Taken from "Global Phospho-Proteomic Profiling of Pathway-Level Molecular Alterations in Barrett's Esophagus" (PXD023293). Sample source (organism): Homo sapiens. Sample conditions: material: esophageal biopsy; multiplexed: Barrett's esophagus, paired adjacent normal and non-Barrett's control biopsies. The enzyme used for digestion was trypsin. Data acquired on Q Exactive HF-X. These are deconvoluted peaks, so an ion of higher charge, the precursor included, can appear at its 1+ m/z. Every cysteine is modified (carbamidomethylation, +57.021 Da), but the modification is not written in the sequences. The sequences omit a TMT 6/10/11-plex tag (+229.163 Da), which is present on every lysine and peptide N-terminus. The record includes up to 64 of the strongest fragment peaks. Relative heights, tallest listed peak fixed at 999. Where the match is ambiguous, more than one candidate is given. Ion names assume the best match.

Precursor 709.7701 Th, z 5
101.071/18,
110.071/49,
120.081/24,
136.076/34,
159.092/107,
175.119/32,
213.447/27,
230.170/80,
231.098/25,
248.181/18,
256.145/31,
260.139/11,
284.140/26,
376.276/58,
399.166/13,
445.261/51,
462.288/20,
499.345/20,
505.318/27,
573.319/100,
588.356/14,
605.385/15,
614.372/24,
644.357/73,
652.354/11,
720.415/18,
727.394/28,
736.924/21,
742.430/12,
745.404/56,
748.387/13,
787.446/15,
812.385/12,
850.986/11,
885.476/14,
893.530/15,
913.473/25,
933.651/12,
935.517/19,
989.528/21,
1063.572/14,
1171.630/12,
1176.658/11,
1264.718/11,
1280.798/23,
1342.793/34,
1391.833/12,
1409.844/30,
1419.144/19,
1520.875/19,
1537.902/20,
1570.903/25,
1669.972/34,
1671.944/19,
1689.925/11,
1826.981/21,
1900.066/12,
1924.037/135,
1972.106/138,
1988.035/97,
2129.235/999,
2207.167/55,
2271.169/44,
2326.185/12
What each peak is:
* 101.071 = immonium Q
* 110.071 = immonium H
* 159.092 = immonium W
* 230.170 = intact tag
* 376.276 = y1
* 445.261 = b3
* 505.318 = y2
* 573.319 = b4
* 588.356 = y3-CH4SO
* 644.357 = b5
* 652.354 = y3
* 727.394 = b6-H2O
* 745.404 = b6
* 748.387 = y4-CH4SO
* 812.385 = y4
* 913.473 = b7-H2O
* 935.517 = int PHEKVD
* 989.528 = y7-CH4SO
* 1689.925 = y11-CH4SO
* 1826.981 = y12-CH4SO
* 1924.037 = y13-CH4SO
* 1988.035 = y13
* 2207.167 = y15-CH4SO
* 2271.169 = y15
ID: SGAQATWTELPWPHEKVDGALCM(ox)EK
Conf.: 0.90
Mods: oxidation on M23; Formula: C149[13C]12H249N36[15N]3O46S2; Calculated monoisotopic mass: 3543.8099 Da; Mass error: +1.2 ppm; Explained intensity: 37%; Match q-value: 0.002; Organism: Homo sapiens; Order not fixed by the main ion series: S1-A3, W7-L10, P11-W12, P13-L21